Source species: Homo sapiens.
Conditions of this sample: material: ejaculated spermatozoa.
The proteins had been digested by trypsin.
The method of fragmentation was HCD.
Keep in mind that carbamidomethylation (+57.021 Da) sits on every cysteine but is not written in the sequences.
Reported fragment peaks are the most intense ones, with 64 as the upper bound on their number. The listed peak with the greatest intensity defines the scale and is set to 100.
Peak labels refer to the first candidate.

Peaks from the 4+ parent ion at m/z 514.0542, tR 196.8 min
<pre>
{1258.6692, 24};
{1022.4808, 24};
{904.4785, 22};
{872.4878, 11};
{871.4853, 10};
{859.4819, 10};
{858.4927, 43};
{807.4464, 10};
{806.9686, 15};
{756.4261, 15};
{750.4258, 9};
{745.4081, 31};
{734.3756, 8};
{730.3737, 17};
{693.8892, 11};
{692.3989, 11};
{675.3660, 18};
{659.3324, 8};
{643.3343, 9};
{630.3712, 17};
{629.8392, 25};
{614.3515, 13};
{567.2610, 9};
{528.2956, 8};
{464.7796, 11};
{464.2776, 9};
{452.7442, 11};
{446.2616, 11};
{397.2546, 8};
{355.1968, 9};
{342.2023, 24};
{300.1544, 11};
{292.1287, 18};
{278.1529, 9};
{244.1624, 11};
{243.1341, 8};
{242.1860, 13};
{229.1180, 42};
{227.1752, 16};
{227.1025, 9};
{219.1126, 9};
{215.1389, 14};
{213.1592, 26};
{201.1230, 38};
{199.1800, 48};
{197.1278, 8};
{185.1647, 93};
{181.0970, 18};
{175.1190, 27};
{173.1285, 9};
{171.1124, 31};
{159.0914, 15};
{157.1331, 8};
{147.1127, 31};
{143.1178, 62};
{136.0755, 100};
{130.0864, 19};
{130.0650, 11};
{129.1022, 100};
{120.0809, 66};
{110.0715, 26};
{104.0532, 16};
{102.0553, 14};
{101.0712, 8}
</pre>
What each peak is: 147.1127 [y(1)], 278.1529 [y(2)], 692.3989 [y(6)], 904.4785 [y(8)], 452.7442 [y(8)(2+)], 1258.6692 [y(11)], 629.8392 [y(11)(2+)], 693.8892 [y(12)(2+)], 750.4258 [y(13)(2+)], 806.9686 [y(14)(2+)], 871.4853 [y(15)(2+)], 614.3515 [y(16)(3+)], 213.1592 [b(2)], 129.1022 [y(1)-H2O], 130.0864 [y(1)-NH3], 181.0970 [y(3)-H2O(2+)], 185.1647 [a(2)], 342.2023 [int IVE], 355.1968 [int KPE], 102.0553 [E immonium], 104.0532 [M immonium]
Candidates, best first:
* VIVEILKPEKPDLSITMK | 99%
Explained intensity: 37%
Bond coverage: 10 of 17
Protein match: Hydrocephalus-inducing protein homolog (HYDIN, Q4G0P3)
Taxon: Homo sapiens